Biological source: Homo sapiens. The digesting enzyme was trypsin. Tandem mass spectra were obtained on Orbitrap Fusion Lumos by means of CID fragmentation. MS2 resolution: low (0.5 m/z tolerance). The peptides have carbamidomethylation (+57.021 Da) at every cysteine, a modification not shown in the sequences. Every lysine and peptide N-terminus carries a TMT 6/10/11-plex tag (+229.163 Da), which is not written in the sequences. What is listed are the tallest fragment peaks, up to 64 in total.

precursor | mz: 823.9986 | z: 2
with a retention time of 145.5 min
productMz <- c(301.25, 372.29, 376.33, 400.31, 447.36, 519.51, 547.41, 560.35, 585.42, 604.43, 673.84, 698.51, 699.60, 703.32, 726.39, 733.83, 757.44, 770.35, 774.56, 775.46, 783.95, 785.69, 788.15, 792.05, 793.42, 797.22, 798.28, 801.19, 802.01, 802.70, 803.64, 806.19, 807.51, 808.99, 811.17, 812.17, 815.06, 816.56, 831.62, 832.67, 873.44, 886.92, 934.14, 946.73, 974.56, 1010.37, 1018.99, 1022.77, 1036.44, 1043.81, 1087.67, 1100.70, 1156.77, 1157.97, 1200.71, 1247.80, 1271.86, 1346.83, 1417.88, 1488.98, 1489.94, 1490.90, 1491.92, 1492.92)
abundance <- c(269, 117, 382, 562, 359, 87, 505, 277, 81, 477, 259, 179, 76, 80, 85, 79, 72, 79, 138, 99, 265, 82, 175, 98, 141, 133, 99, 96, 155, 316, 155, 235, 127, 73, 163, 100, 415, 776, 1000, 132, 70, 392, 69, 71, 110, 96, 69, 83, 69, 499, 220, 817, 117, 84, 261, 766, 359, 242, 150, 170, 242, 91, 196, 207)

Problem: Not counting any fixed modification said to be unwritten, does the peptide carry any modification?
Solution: Modifications to report: none.

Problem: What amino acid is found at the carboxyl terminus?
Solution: K = lysine.

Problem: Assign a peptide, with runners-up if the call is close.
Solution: AVFGPDGTLLAK (confidence 99%)

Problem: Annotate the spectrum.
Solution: y1 at 376.33, y2 at 447.36, y3 at 560.35, y5 at 774.56, y6 at 831.62, y7 at 946.73, y8 at 1043.81, y9 at 1100.70, y10 at 1247.80, y11 at 1346.83, b1 at 301.25, b2 at 400.31, b3 at 547.41, b4 at 604.43, b6 at 816.56, b7 at 873.44, b8 at 974.56, b9 at 1087.67, b10 at 1200.71, b11 at 1271.86, y5-NH3 at 757.44, a2 at 372.29, a3 at 519.51, parent-H2O^2 at 815.06, y6 M+1 at 832.67

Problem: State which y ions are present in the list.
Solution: y1, y2, y3, y5, y6, y7, y8, y9, y10 and y11.

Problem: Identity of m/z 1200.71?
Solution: Assignment for m/z 1200.71: b10, i.e. the first 10 residues (AVFGPDGTLL), charge 1+.

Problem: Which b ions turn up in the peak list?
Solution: b1, b2, b3, b4, b6, b7, b8, b9, b10 and b11.